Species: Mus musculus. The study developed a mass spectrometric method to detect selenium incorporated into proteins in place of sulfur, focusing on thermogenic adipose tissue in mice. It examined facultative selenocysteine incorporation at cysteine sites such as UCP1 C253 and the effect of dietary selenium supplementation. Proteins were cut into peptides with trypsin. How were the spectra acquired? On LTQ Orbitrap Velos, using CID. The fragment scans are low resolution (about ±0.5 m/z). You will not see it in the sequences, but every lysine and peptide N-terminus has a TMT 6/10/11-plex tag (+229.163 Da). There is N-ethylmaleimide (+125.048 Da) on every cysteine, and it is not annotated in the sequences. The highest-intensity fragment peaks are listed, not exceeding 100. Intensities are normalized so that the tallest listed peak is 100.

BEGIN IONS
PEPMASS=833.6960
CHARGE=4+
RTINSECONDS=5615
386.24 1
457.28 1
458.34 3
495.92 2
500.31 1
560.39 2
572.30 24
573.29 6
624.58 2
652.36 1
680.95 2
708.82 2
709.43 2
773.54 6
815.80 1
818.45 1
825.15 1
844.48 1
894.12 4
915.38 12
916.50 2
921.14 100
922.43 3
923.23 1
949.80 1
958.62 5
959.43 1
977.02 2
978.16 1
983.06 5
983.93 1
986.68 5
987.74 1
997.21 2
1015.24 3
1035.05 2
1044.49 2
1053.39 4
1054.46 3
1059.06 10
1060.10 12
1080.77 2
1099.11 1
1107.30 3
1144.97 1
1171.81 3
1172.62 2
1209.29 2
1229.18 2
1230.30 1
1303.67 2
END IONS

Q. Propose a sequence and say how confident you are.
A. LNDFRDEQIGQLQELMQEATKPNR, probability 99%

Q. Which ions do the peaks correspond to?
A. 458.34 (y6(2+)); 495.92 (b6(2+)); 572.30 (b3); 573.29 (b3 iso1); 708.82 (y10(2+)); 915.38 (y6); 916.50 (y6 iso1); 921.14 (y21(3+)); 983.06 (b21(3+)); 986.68 (y15(2+)); 1053.39 (b23(3+)); 1107.30 (y17(2+)); 1171.81 (y18(2+))

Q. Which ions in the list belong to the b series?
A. b3, b6, b21 and b23.

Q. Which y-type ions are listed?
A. y6, y10, y15, y17, y18 and y21.

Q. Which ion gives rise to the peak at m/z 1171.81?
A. m/z 1171.81 is labelled y18(2+), which refers to the last 18 residues (EQIGQLQELMQEATKPNR), charge 2+.